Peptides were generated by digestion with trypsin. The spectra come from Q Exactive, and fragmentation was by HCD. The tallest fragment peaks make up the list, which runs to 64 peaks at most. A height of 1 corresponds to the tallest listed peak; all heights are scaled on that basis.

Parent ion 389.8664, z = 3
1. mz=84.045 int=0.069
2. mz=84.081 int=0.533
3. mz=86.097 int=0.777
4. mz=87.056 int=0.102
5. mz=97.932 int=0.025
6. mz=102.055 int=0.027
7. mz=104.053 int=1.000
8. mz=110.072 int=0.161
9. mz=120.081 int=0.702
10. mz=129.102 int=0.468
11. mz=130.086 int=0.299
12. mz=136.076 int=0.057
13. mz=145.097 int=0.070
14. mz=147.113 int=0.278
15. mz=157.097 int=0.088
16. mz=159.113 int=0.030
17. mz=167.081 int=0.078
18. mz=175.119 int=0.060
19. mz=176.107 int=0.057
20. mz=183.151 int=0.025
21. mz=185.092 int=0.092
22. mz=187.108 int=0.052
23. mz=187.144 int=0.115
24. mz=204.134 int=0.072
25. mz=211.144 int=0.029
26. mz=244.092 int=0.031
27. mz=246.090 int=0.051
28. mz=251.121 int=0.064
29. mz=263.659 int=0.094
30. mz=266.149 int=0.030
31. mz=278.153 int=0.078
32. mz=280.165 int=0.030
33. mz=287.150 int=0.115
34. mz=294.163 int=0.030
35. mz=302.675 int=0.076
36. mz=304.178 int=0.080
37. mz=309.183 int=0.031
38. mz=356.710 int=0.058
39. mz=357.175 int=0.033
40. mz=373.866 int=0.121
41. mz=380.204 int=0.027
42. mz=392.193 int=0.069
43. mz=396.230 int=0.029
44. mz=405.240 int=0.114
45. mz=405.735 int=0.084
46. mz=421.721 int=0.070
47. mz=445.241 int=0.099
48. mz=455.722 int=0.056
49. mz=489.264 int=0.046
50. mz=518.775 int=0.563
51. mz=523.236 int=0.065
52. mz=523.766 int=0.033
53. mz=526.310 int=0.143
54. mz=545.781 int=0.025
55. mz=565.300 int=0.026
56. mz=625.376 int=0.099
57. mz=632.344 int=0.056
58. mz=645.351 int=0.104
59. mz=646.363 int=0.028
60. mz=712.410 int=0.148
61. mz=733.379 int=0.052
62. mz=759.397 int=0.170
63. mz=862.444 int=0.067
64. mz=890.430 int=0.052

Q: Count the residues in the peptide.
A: 9 amino acid residues.

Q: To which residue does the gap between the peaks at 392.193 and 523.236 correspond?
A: Gap: 131.043 | Match: methionine (M) | Residue mass: 131.040

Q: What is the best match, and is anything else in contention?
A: MFRPLMNMK (0.99)

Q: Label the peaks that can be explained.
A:
Imm-K-NH3 84.081
Imm-L/I 86.097
Imm-N 87.056
Imm-M 104.053
Imm-F 120.081
y_1-H2O 129.102
y_1-NH3 130.086
y_1 147.113
internal PL-CO 183.151
internal PL 211.144
internal MN 246.090
a_2 251.121
y_2 278.153
internal FR 304.178
y_3 392.193
y_7 2+ 445.241
y_8 2+ 518.775
y_4 523.236
b_5 645.351
y_6 733.379
a_7 862.444
b_7 890.430

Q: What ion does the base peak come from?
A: m/z 104.053, ion Imm-M, the immonium ion of methionine.

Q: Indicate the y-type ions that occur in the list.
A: y1, y2, y3, y4, y6, y7 and y8.

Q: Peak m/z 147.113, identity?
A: The signal at m/z 147.113 is annotated y_1: the last residue (K), charge 1+.

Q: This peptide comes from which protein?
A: Branched-chain-amino-acid aminotransferase (v1g246094, A7SLW1), residues 128 to 136 (shared; other genes: 1).